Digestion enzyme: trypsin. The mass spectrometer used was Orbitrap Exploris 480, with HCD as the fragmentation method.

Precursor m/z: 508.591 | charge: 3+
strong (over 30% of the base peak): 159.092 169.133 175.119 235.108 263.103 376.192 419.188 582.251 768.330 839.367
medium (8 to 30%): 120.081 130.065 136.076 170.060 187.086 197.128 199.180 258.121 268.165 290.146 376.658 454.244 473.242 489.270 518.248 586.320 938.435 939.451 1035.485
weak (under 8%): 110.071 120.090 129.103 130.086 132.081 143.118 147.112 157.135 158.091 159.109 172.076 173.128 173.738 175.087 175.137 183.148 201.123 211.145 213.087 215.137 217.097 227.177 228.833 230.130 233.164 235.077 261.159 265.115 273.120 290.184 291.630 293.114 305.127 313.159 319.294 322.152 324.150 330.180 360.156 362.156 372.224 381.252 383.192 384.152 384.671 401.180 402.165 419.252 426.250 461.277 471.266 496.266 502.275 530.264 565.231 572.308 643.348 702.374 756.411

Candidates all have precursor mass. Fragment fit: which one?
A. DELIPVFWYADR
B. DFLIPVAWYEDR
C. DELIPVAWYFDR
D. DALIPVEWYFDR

The answer is B. b and y ions with a match: 2 for A, 14 for B, 2 for C and 2 for D.

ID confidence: very high, 99%
Ions assigned:
| m/z | ion |
|---|---|
| 175.119 | y1 |
| 290.146 | y2 |
| 419.188 | y3 |
| 582.251 | y4 |
| 291.630 | y4++ |
| 768.330 | y5 |
| 384.671 | y5++ |
| 839.367 | y6 |
| 938.435 | y7 |
| 1035.485 | y8 |
| 518.248 | y8++ |
| 263.103 | b2 |
| 489.270 | b4 |
| 586.320 | b5 |
| 158.091 | y1-NH3 |
| 273.120 | y2-NH3 |
| 401.180 | y3-H2O |
| 402.165 | y3-NH3 |
| 235.108 | a2 |
| 461.277 | a4 |
| 169.133 | int. PV-CO |
| 183.148 | int. IP-CO |
| 197.128 | int. PV |
| 199.180 | int. LI-CO |
| 211.145 | int. IP |
| 227.177 | int. LI |
| 230.130 | int. AW-CO |
| 233.164 | int. FL-CO |
| 258.121 | int. AW |
| 261.159 | int. FL |
| 268.165 | int. PVA |
| 293.114 | int. YE |
| 381.252 | int. IPVA |
| 454.244 | int. PVAW |
| 120.081 | immonium F |
| 136.076 | immonium Y |
| 159.092 | immonium W |